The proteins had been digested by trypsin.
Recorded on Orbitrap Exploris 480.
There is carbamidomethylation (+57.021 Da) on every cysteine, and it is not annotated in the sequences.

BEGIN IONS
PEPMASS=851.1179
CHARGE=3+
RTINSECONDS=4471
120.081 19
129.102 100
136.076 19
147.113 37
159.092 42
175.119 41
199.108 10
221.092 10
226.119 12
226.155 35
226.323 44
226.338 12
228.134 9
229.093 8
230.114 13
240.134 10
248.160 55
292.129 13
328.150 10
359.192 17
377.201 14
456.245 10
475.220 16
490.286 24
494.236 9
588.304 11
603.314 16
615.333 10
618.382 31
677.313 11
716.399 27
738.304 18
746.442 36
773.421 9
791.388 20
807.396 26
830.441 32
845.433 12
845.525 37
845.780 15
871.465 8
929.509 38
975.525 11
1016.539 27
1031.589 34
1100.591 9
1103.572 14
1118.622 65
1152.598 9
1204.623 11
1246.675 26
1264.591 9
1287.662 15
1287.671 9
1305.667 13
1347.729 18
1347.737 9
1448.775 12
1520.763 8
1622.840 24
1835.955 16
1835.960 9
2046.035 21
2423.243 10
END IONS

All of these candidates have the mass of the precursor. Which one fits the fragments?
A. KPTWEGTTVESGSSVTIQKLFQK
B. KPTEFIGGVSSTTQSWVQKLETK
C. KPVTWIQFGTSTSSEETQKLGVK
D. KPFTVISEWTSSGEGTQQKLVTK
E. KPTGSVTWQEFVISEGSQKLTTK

Candidate B.

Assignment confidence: confident, 99%
Fragment ions: {"120.081": "imm F", "129.102": "y1-H2O", "147.113": "y1", "159.092": "imm W", "199.108": "internal PT", "226.155": "b2", "228.134": "internal VQ", "230.114": "internal TQ", "248.160": "y2", "328.150": "internal PTE", "359.192": "y3-H2O", "377.201": "y3", "456.245": "b4", "475.220": "internal PTEF", "490.286": "y4", "588.304": "internal PTEFI", "603.314": "b5", "615.333": "y10-NH3++", "618.382": "y5", "716.399": "b6", "746.442": "y6", "773.421": "b7", "830.441": "b8", "929.509": "b9", "1016.539": "b10", "1031.589": "y8", "1103.572": "b11", "1118.622": "y9", "1152.598": "b21++", "1204.623": "b12", "1246.675": "y10", "1287.662": "b13-H2O", "1305.667": "b13", "1347.729": "y11", "1448.775": "y12", "1520.763": "b15", "1622.840": "y14", "1835.955": "y17", "2423.243": "y22"}